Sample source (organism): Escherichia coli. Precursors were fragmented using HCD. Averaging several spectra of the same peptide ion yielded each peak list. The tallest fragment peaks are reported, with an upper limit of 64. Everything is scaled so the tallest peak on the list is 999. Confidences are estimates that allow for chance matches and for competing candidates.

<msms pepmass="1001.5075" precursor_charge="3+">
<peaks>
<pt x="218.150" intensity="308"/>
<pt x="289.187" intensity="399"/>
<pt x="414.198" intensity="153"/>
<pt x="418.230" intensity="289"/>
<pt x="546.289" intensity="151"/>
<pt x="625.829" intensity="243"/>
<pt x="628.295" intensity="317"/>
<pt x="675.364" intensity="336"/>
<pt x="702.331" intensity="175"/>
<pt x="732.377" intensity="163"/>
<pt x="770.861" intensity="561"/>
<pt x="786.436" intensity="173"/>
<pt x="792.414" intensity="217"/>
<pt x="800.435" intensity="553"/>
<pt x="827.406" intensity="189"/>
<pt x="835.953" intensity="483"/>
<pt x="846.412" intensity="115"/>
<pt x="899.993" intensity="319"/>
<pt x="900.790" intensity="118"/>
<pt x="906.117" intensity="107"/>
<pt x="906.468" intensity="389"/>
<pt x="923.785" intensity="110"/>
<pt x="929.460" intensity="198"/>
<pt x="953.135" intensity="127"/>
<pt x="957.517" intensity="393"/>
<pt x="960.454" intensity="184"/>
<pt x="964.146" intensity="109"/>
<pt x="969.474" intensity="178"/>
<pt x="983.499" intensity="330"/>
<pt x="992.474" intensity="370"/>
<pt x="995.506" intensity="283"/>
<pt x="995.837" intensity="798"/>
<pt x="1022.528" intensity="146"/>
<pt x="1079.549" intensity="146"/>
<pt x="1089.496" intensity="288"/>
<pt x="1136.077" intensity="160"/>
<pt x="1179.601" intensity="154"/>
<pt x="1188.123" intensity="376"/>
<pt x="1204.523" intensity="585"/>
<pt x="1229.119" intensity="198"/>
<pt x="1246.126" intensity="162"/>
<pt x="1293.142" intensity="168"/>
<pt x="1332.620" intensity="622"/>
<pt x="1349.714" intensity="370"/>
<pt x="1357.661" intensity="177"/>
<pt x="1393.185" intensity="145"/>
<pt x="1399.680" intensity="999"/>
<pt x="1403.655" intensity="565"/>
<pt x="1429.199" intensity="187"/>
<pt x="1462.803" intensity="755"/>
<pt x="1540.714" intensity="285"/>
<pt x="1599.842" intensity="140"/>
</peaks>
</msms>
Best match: LGDQVDGQRPLAVIHAKDENNWQEAAK (almost certain)
Matched intensity: 74% | From protein: Thymidine phosphorylase (deoA, P07650) | Location: 389-415 | Species: Escherichia coli
Fragment matches: 218.150 -> y2 +AK, 289.187 -> y3 +A, 418.230 -> y4 +E, 546.289 -> y5 +Q, 846.412 -> y7 +NW, 960.454 -> y8 +N, 1089.496 -> y9 +E, 1204.523 -> y10 +D, 1332.620 -> y11 +K, 1403.655 -> y12 +A, 702.331 -> y12++, 1540.714 -> y13 +H, 770.861 -> y13++, 827.406 -> y14++ +I, 1188.123 -> y21++, 906.468 -> y24+++ +QVD, 414.198 -> b4, 628.295 -> b6 +VD, 969.474 -> b9 +GQR, 625.829 -> b12++ +PLA, 1349.714 -> b13 +V, 675.364 -> b13++, 1462.803 -> b14 +I, 800.435 -> b15++ +H, 835.953 -> b16++ +A, 899.993 -> b17++ +K, 957.517 -> b18++ +D, 1136.077 -> b21++ +ENN, 1229.119 -> b22++ +W, 1293.142 -> b23++ +Q, 1357.661 -> b24++ +E, 1393.185 -> b25++ +A, 995.506 -> p-H2O+++, 995.837 -> p-NH3+++